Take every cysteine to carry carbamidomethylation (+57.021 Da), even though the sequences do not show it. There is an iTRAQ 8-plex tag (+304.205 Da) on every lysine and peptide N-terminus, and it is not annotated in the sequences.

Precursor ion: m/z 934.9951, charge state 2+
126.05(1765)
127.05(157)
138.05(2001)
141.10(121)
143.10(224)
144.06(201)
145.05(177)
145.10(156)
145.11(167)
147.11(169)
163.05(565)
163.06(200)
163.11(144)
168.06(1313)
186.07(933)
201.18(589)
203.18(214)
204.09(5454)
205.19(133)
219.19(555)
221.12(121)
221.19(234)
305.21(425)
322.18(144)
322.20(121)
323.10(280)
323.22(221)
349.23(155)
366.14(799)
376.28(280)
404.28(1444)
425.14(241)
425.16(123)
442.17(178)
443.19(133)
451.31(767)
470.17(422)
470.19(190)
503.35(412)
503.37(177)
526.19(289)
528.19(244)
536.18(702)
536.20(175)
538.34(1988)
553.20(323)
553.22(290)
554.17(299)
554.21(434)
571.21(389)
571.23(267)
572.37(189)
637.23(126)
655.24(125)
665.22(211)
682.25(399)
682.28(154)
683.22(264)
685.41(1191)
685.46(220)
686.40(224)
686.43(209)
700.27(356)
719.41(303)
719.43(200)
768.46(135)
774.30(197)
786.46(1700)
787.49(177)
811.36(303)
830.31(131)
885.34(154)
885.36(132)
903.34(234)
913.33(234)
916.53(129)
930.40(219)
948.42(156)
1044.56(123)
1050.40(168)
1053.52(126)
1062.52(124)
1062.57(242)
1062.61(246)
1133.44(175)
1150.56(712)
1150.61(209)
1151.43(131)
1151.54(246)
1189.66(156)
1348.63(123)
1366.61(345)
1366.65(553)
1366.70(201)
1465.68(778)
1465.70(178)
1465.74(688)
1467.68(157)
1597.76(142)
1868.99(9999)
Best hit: VVSEPIEMTQEFR
Match confidence: 90%
PTMs: only the fixed ones
Formula: C75[13C]7H133N20[15N]O26S
Theoretical neutral mass: 1867.9657 Da
Mass error: +5.3 ppm
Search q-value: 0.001
Precursor neutral mass: 1867.976 Da
Ion assignments:
376.28	a1
404.28	b1
503.35	b2
572.37	b3-H2O
719.43	b4
1053.52	y8
1150.56	y9
1189.66	b8
1348.63	y11-H2O
1366.61	y11
1465.70	y12
1868.99	prec

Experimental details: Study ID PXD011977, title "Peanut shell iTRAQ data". Material from Arachis hypogaea was analysed. Recorded for this sample: run type: fraction series; material: shell; extract: high-pH reversed-phase peptide fraction; itraq channels: mixed treatment conditions. The proteins underwent trypsin digestion. The instrument was TripleTOF 5600.